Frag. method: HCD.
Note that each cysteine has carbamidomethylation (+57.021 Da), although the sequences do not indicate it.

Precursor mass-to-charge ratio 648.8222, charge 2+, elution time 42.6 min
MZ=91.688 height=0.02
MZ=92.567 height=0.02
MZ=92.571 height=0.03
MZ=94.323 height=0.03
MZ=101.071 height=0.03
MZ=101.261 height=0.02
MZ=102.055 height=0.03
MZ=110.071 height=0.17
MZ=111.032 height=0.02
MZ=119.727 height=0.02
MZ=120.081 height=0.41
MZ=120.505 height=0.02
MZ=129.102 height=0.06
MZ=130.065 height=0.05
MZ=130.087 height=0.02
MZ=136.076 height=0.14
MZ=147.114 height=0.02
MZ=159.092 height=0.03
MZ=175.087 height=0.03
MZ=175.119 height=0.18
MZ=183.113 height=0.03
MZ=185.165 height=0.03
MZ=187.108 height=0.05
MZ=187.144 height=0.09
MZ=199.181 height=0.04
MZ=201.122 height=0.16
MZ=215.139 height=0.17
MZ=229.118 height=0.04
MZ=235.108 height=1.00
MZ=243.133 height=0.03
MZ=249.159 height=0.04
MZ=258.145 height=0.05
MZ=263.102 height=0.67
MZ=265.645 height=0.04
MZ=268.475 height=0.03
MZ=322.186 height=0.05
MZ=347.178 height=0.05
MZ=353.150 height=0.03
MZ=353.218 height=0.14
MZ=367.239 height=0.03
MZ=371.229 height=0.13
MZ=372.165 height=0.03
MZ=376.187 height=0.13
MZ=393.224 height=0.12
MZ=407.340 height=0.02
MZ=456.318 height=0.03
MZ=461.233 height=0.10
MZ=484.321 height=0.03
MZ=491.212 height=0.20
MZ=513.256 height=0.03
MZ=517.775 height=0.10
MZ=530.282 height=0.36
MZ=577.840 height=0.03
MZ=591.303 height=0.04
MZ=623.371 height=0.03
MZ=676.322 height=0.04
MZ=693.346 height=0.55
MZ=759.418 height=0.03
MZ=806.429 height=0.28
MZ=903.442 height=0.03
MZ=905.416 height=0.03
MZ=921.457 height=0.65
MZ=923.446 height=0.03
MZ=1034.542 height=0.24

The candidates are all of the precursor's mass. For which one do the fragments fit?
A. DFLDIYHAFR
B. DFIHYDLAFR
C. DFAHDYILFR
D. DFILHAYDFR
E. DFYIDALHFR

Option A, DFLDIYHAFR. For the b and y ions, the match counts are 15 for A, 12 for B, 6 for C, 9 for D and 6 for E.

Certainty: 99%
Assigned peaks:
m/z 110.071: immonium H
m/z 120.081: immonium F
m/z 136.076: immonium Y
m/z 175.119: y1
m/z 201.122: LD-CO internal
m/z 229.118: LD internal
m/z 235.108: a2
m/z 263.102: b2
m/z 322.186: y2
m/z 347.178: y5++
m/z 372.165: YHA internal
m/z 376.187: b3
m/z 393.224: y3
m/z 461.233: y7++
m/z 491.212: b4
m/z 513.256: y4-NH3
m/z 517.775: y8++
m/z 530.282: y4
m/z 591.303: y9++
m/z 676.322: y5-NH3
m/z 693.346: y5
m/z 806.429: y6
m/z 903.442: y7-H2O
m/z 921.457: y7
m/z 1034.542: y8